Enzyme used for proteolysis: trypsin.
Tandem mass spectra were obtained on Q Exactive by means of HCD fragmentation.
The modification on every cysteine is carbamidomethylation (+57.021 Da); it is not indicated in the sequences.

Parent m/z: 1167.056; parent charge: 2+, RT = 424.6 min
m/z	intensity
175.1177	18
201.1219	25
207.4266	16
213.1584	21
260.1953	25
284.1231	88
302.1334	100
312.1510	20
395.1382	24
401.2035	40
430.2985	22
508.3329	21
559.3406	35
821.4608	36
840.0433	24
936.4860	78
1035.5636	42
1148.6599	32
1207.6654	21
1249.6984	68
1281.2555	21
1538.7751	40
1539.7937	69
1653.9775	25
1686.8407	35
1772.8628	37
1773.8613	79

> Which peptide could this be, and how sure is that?
ATEVCSFCETIVDYVEGLIK
Conf.: confident, 99%
Other candidates: none in contention

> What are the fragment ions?
260.1953	y2
430.2985	y4
559.3406	y5
821.4608	y7
936.4860	y8
1035.5636	y9
1148.6599	y10
1249.6984	y11
1538.7751	y13
1772.8628	y15
302.1334	b3
401.2035	b4
284.1231	b3-18
213.1584	int IV
395.1382	int CSF

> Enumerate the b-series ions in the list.
b3 and b4.

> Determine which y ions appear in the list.
y2, y4, y5, y7, y8, y9, y10, y11, y13 and y15.